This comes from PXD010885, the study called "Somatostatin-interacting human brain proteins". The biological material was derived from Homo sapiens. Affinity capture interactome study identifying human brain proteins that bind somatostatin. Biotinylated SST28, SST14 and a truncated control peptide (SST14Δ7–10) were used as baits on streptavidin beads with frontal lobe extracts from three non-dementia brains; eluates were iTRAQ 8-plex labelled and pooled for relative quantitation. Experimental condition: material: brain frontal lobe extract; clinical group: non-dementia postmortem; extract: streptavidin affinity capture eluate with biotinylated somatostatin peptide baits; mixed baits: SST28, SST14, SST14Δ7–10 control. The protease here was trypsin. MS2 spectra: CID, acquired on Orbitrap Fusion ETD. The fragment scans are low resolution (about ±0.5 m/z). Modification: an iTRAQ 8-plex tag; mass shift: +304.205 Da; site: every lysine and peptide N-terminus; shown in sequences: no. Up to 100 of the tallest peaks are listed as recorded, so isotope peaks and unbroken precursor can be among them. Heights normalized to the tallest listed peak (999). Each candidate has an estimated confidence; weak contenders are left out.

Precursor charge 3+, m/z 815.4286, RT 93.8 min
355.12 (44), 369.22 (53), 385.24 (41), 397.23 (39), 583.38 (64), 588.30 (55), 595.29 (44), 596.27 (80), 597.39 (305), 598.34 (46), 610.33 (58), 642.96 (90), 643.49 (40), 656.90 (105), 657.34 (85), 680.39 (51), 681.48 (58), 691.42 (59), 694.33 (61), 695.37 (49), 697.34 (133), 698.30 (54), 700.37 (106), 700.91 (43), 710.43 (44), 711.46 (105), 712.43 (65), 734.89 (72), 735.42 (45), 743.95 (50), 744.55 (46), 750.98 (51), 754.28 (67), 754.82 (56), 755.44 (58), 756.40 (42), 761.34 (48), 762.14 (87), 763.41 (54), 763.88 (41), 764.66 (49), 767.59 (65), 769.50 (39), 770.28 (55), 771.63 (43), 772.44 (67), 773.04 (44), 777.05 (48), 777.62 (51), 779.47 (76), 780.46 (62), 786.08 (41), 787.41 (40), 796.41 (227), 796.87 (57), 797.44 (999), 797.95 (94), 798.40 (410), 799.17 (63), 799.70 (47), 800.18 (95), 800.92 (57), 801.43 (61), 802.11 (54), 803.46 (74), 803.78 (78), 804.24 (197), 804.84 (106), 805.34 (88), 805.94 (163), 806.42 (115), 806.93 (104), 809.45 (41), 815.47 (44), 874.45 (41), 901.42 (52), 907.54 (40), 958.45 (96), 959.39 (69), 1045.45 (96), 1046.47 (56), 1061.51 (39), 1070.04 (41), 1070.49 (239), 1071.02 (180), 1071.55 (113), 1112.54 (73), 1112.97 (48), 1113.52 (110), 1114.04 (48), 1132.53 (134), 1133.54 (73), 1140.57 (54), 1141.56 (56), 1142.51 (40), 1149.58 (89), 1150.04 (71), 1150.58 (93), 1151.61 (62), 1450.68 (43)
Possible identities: {"KGSLGGGFSSGGFSGGSFSR": "probable"}
PTMs: only the fixed ones | Theoretical neutral mass: 2443.2705 Da | Intensity explained: 13% | Cleavages seen: 7 of 19 | Taxon: Homo sapiens | Neutral mass: 2443.264 Da | Peptide ends: one end was not made by the enzyme
Peak annotations: 610.33 [y6]; 656.90 [b8++]; 697.34 [y7]; 698.30 [y7 13C]; 700.37 [b9++]; 743.95 [b10++]; 901.42 [y9]; 958.45 [y10]; 959.39 [y10 13C]; 1045.45 [y11]; 1046.47 [y11 13C]; 1132.53 [y12]; 1133.54 [y12 13C]; 1450.68 [y16]